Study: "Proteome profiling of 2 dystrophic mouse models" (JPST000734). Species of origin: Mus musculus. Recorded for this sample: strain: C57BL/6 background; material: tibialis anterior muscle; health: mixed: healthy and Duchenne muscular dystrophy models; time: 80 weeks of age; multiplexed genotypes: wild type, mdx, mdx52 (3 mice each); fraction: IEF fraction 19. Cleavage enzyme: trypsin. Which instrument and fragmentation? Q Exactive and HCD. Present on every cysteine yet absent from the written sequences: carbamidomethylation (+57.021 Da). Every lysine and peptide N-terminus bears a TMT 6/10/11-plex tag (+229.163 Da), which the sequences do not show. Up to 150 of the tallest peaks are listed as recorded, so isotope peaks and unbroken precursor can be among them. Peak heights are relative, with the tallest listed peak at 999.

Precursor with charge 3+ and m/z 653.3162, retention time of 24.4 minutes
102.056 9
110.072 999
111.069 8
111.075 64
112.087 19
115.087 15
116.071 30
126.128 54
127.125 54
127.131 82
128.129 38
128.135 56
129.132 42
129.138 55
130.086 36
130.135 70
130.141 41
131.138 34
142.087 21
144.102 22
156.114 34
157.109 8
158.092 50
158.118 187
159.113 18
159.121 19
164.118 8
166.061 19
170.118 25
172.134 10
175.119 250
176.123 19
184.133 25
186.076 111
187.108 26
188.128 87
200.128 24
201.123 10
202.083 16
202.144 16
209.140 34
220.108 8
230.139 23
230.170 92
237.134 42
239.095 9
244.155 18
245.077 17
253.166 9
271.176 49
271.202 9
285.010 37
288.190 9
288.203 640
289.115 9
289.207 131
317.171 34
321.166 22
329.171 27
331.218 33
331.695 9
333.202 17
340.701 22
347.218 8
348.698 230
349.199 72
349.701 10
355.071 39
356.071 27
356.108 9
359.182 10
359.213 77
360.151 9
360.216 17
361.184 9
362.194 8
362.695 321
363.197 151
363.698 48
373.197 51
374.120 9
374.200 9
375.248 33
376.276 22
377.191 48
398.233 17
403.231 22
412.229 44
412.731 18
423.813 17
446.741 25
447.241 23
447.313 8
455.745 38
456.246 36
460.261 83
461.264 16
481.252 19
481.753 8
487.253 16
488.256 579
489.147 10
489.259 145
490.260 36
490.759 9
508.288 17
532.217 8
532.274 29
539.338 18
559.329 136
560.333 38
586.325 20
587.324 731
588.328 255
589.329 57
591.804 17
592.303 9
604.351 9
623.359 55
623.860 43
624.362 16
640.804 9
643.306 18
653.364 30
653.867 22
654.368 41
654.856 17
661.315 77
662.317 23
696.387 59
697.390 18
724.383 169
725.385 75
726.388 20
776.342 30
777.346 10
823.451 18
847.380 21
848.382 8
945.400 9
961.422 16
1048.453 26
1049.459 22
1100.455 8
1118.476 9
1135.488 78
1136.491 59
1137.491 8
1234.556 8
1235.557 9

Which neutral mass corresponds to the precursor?
1956.927 Da = 3 × (m/z − 1.00728).

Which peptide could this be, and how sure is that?
EEVHVSSNADEEDIR [0.99]

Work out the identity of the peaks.
110.072 is imm(H), 587.324 is b3, 288.203 is y2, 488.256 is b2, 362.695 is b4(2+), 588.328 is b3 M+1, 175.119 is y1, 724.383 is b4, 363.197 is b4(2+) M+1, 489.259 is b2 M+1, 559.329 is a3, 289.207 is y2 M+1, 230.170 is intact tag, 460.261 is a2, 127.131 is reporter ion, 1135.488 is y10, 359.213 is b1, 661.315 is y5, 725.385 is b4 M+1, 130.135 is reporter ion, 111.075 is imm(H) M+1, 1136.491 is y10 M+1, 696.387 is a4, 589.329 is b3 M+2, 128.135 is reporter ion, 129.138 is reporter ion, 127.125 is reporter ion, 126.128 is reporter ion, 158.092 is y1-17, 271.176 is y2-17, 363.698 is b4(2+) M+2, 412.229 is b5(2+), 129.132 is reporter ion, 237.134 is internal VH, 130.141 is reporter ion, 455.745 is b6(2+), 560.333 is a3 M+1, 128.129 is reporter ion, 456.246 is b6(2+) M+1, 490.260 is b2 M+2, 209.140 is internal VH-28, 131.138 is reporter ion, 331.218 is a1, 776.342 is y6, 532.274 is y4, 187.108 is internal VS, 1048.453 is y9, 446.741 is b6-18(2+), 447.241 is b6-18(2+) M+1, 662.317 is y5 M+1, 1049.459 is y9 M+1, 403.231 is y3, 847.380 is y7, 726.388 is b4 M+2, 176.123 is y1 M+1, 112.087 is imm(R-17), 159.113 is internal VS-28, 412.731 is b5(2+) M+1, 697.390 is a4 M+1, 643.306 is y5-18, 823.451 is b5, 245.077 is internal DE, 360.216 is b1 M+1, 591.804 is b9(2+), 461.264 is a2 M+1, 961.422 is y8, 202.083 is internal SN, 777.346 is y6 M+1, 489.147 is internal DEED, 1235.557 is y11 M+1, 356.108 is internal DEE-18, 592.303 is b9(2+) M+1, 102.056 is imm(E), 360.151 is internal SSNA, 289.115 is internal SSN, 374.120 is internal DEE, 640.804 is b10-17(2+), 157.109 is y1-18, 848.382 is y7 M+1, 1137.491 is y10 M+2, 1234.556 is y11

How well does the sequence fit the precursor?
The m/z calculates to 653.3149, so the error is +2.0 ppm.